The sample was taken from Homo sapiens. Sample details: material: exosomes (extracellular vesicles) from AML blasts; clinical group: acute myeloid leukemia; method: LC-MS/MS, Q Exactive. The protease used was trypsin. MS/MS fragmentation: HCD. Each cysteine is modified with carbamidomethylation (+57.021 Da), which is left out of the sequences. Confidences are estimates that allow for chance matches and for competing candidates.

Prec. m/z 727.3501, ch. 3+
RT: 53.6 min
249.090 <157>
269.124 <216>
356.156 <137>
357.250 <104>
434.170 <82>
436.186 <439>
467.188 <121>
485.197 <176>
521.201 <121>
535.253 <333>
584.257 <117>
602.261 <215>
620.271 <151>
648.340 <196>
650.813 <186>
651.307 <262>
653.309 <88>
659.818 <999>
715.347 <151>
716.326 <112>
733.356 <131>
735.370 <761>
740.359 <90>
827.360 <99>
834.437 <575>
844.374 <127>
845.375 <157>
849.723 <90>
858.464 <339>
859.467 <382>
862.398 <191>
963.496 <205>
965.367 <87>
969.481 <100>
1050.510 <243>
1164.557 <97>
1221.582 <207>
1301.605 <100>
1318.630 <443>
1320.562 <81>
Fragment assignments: b2 (249.090); internal-PGN (269.124); internal-PGNS (356.156); b4 (434.170); y3 (436.186); internal-PGNSE (485.197); b5 (521.201); y4 (535.253); b6-18 (602.261); b6 (620.271); y5 (648.340); y12-18(2+) (650.813); y12-17(2+) (651.307); y12(2+) (659.818); b7-18 (715.347); b7-17 (716.326); b7 (733.356); y6 (735.370); y7 (834.437); b8-17 (845.375); b8 (862.398); y9 (1050.510); y10 (1164.557); y11 (1221.582); y12-17 (1301.605); y12 (1318.630)
Sequence: M[Oxidation]TANSVLEPGNSEVSLVCEK (0.99)
Modified residues: oxidation on M1 | Mass error: +6.8 ppm | Matched intensity: 77% | Bond coverage: 14 of 19 | Source protein: RNA-binding protein RO60 (RO60, P10155) | Protein positions: 288-307 | Species: Homo sapiens | Observed mass: 2179.028 Da